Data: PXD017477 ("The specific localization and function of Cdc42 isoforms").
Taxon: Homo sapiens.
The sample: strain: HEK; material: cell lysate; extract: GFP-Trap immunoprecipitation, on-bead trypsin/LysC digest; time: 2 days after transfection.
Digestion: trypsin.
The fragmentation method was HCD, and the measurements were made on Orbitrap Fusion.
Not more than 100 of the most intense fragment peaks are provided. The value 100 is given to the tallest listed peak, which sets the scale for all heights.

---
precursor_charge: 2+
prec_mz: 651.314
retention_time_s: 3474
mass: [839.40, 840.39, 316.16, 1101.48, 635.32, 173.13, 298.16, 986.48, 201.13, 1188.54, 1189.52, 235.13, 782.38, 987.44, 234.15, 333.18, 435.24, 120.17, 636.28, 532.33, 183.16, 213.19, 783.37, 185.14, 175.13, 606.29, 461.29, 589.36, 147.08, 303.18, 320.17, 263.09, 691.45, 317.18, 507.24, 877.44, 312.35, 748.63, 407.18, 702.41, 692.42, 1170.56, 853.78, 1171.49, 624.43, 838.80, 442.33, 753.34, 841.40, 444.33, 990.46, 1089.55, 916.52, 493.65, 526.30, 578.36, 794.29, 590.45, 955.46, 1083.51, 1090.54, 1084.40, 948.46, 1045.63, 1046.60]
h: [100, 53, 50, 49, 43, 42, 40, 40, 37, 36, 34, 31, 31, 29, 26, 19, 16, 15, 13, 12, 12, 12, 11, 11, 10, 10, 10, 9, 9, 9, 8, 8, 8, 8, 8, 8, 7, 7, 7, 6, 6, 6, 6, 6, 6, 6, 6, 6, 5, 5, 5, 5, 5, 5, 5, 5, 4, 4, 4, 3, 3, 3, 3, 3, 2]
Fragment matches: 234.15 (y2 +SK); 461.29 (y4 +QV); 532.33 (y5 +A); 635.32 (y6 +C); 782.38 (y7 +F); 839.40 (y8 +G); 986.48 (y9 +F); 1101.48 (y10 +D); 1188.54 (y11 +S); 201.13 (b2 +LS); 316.16 (b3 +D); 1083.51 (y10-H2O); 1170.56 (y11-H2O); 1171.49 (y11-NH3); 173.13 (a2)
Best match: LSDFGFCAQVSK [90%]